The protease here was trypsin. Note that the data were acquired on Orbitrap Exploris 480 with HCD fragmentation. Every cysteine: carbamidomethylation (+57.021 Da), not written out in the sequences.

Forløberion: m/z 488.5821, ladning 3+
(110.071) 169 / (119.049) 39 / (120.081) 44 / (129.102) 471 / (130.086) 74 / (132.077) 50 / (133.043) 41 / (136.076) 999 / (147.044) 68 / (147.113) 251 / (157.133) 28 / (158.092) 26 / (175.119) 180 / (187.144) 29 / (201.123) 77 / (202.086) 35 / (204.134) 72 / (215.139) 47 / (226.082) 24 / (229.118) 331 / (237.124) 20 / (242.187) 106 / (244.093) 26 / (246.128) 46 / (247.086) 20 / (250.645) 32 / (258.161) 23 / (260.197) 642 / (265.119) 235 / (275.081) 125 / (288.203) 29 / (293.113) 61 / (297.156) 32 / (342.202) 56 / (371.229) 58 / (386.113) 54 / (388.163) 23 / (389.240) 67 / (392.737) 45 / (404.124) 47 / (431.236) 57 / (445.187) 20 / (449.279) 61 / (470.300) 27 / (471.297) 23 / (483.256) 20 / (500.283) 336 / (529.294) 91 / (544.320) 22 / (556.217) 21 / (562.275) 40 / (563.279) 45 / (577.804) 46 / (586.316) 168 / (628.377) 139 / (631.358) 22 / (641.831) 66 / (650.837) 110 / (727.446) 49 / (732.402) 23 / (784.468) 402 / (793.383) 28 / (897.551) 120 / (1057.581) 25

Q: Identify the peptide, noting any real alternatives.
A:
- YENCIGVKPVER	almost certain, 99%

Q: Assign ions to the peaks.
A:
ion	m/z
imm C(cam)	133.043
imm Y	136.076
y1-NH3	158.092
y1	175.119
int VE-CO	201.123
int EN-H2O	226.082
int VE	229.118
int EN	244.093
int NC-CO	247.086
y4^2	250.645
a2	265.119
int NC	275.081
b2	293.113
int ENC-H2O	386.113
int NCI	388.163
y7^2	392.737
int ENC	404.124
int NCIG	445.187
y8^2	449.279
y4-NH3	483.256
y4	500.283
y9^2	529.294
y10-NH3^2	577.804
y10^2	586.316
y5	628.377
y11-H2O^2	641.831
y11^2	650.837
y6	727.446
y7	784.468
y8	897.551
y9	1057.581

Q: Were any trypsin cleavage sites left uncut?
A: No, none.

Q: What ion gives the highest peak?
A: For m/z 136.076, the assignment is imm Y: the immonium ion of tyrosine.

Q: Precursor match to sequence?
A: By calculation the m/z is 488.5819, which means an error of +0.4 ppm.

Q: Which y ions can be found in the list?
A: y1, y4, y5, y6, y7, y8, y9, y10 and y11.